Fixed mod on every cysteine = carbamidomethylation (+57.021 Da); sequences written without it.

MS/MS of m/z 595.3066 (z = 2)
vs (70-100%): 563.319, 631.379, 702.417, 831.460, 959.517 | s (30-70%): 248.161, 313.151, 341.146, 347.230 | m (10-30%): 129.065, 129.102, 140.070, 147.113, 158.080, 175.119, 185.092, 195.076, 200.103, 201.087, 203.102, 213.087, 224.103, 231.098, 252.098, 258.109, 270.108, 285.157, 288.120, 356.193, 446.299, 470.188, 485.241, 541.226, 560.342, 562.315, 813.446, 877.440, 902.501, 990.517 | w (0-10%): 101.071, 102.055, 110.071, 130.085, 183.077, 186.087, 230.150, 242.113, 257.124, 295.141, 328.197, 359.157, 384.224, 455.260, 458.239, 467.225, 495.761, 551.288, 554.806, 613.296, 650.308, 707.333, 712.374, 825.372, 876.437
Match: ETGAEAANVVTK
Probability: 0.99
Formula: C49H84N14O20 | Precursor error: +0.0 ppm | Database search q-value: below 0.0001 | Taxon: Toxoplasma gondii | Order not shown by the fragments: E1-T2
Identified fragments: y7+ at 702.417 | y8+ at 831.460 | y10+ at 959.517 | y6+ at 631.379 | y3+ at 347.230 | y2+ at 248.161 | b4-H2O+ at 341.146 | a2+ at 203.102 | y5+ at 560.342 | y8-H2O+ at 813.446 | b3-H2O+ at 270.108 | b2-H2O+ at 213.087 | internal AANV at 356.193 | b2+ at 231.098 | y9+ at 902.501 | internal GAE at 258.109 | y4+ at 446.299 | y1+ at 147.113 | internal GA at 129.065 | internal AE at 201.087 | b5-H2O+ at 470.188 | y1-H2O+ at 129.102 | internal ANV at 285.157 | b3+ at 288.120 | b6-H2O+ at 541.226 | b4+ at 359.157 | a1+ at 102.055 | internal AAN at 257.124 | internal ANVV at 384.224 | internal GA-CO at 101.071 | internal AE-H2O at 183.077 | b9-H2O+ at 825.372 | y2-H2O+ at 230.150 | y1-NH3+ at 130.085 | internal AN at 186.087

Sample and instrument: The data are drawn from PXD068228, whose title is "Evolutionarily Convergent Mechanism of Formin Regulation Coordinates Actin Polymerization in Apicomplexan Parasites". Derived from Toxoplasma gondii ME49. Recorded for this sample: strain: ME49; extract: in-gel tryptic digest. Proteins were cut into peptides with trypsin. Mass spectrometer used: Orbitrap Eclipse.